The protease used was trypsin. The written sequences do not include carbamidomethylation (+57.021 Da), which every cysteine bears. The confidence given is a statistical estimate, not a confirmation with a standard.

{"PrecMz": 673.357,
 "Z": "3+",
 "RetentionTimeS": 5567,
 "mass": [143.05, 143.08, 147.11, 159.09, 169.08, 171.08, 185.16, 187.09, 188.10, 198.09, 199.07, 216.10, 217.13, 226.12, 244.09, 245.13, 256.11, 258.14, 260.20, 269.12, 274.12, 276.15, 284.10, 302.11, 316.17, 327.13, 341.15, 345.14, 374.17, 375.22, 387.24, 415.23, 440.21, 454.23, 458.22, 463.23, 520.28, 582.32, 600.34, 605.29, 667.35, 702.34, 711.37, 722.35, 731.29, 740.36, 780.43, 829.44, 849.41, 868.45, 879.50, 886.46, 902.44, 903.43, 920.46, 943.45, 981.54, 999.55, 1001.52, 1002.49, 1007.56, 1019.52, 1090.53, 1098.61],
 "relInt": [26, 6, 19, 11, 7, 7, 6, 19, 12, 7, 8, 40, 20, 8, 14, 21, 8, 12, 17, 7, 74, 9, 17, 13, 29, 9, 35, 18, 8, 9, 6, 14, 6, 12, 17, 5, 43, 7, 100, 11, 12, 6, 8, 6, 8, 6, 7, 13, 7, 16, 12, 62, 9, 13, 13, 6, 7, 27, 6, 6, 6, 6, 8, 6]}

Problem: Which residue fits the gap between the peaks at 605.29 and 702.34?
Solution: The spacing comes out at 97.05. That corresponds to proline (P), residue mass 97.05.

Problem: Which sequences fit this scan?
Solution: NTEIFPFAVLGTQPQDLK
Certainty: 0.99

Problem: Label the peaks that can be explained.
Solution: 147.11 -> y1+ +K, 260.20 -> y2+ +L, 375.22 -> y3+ +D, 600.34 -> y5+ +PQ, 829.44 -> y7+ +TQ, 886.46 -> y8+ +G, 999.55 -> y9+ +L, 1098.61 -> y10+ +V, 216.10 -> b2+ +NT, 345.14 -> b3+ +E, 458.22 -> b4+ +I, 605.29 -> b5+ +F, 702.34 -> b6+ +P, 849.41 -> b7+ +F, 920.46 -> b8+ +A, 1019.52 -> b9+ +V, 582.32 -> y5-H2O+, 711.37 -> y6-NH3+, 868.45 -> y8-H2O+, 981.54 -> y9-H2O+, 198.09 -> b2-H2O+, 199.07 -> b2-NH3+, 327.13 -> b3-H2O+, 440.21 -> b4-H2O+, 902.44 -> b8-H2O+, 903.43 -> b8-NH3+, 1002.49 -> b9-NH3+, 188.10 -> a2+, 667.35 -> parent-H2O+++, 217.13 -> int FP-CO, 226.12 -> int QP, 244.09 -> int QD, 245.13 -> int FP, 316.17 -> int PFA, 341.15 -> int PQD, 415.23 -> int PFAV, 454.23 -> int PQDL, 463.23 -> int FPFA

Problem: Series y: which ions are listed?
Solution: y1, y2, y3, y5, y7, y8, y9 and y10.

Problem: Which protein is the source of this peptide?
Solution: Acyl-[acyl-carrier-protein]--UDP-N-acetylglucosamine O-acyltransferase (lpxA, O25927, Helicobacter pylori), residues 55 to 72.

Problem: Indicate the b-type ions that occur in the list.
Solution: b2, b3, b4, b5, b6, b7, b8 and b9.

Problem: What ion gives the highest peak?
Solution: What appears at m/z 600.34 is y5+, namely the last 5 residues (PQDLK), charge 1+.